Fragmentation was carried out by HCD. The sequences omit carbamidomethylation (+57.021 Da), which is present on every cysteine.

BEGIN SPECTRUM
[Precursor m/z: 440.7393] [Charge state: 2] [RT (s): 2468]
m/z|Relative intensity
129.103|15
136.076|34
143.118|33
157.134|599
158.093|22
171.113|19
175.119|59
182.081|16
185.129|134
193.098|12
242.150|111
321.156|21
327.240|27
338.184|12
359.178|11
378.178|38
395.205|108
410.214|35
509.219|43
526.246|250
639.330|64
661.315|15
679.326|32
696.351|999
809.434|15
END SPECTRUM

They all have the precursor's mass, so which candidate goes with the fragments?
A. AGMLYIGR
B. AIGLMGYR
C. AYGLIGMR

B, i.e. AIGLMGYR.

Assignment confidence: very strong
Annotation: 136.076 = Y immonium, 143.118 = int(IG-CO), 157.134 = a2, 158.093 = y1-NH3, 171.113 = int(IG), 175.119 = y1, 185.129 = b2, 242.150 = b3, 321.156 = y2-NH3, 338.184 = y2, 359.178 = int(GLMG), 378.178 = y3-NH3, 395.205 = y3, 509.219 = y4-NH3, 526.246 = y4, 639.330 = y5, 679.326 = y6-NH3, 696.351 = y6, 809.434 = y7